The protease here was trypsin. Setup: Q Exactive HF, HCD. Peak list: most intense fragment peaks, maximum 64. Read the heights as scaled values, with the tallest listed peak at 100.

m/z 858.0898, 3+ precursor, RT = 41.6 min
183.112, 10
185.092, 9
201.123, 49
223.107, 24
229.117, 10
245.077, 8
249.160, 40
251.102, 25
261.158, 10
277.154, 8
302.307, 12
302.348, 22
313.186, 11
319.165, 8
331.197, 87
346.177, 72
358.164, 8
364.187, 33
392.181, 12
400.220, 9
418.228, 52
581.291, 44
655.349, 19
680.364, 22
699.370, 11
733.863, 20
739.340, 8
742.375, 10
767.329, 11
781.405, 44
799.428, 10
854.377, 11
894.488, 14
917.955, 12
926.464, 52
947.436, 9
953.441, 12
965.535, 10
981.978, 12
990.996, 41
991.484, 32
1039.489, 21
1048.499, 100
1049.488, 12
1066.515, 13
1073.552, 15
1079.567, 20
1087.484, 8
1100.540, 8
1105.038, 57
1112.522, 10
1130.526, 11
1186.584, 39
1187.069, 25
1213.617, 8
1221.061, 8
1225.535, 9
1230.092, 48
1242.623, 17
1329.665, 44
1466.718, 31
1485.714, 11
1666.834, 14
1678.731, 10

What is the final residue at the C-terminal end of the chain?
Lysine, symbol K.

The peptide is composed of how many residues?
Residues: 23.

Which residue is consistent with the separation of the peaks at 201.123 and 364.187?
Measured gap 163.064 versus residue mass 163.063: a match to tyrosine (Y).

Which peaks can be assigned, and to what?
  183.11 b2-H2O
  185.09 SP internal
  201.12 b2
  223.11 SY-CO internal
  229.12 LD internal
  245.08 DE internal
  249.16 YL-CO internal
  251.10 SY internal
  277.15 YL internal
  313.19 y3-H2O
  331.20 y3
  346.18 b3-H2O
  364.19 b3
  392.18 YLD internal
  400.22 y4-H2O
  418.23 y4
  581.29 y5
  680.36 y6
  733.86 y13 2+
  781.41 y7
  894.49 y8
  917.96 y17-NH3 2+
  926.46 y17 2+
  965.54 y9
  981.98 y18-H2O 2+
  991.00 y18 2+
  1039.49 y19-H2O 2+
  1048.50 y19 2+
  1079.57 y10
  1105.04 y20 2+
  1112.52 b20-H2O 2+
  1186.58 y21 2+
  1221.06 y22-H2O 2+
  1230.09 y22 2+
  1242.62 y11
  1329.67 y12
  1466.72 y13
  1666.83 y15

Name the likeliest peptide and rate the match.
{"ISYLDEGQSLHSYNALTVYSPSK": "99%"}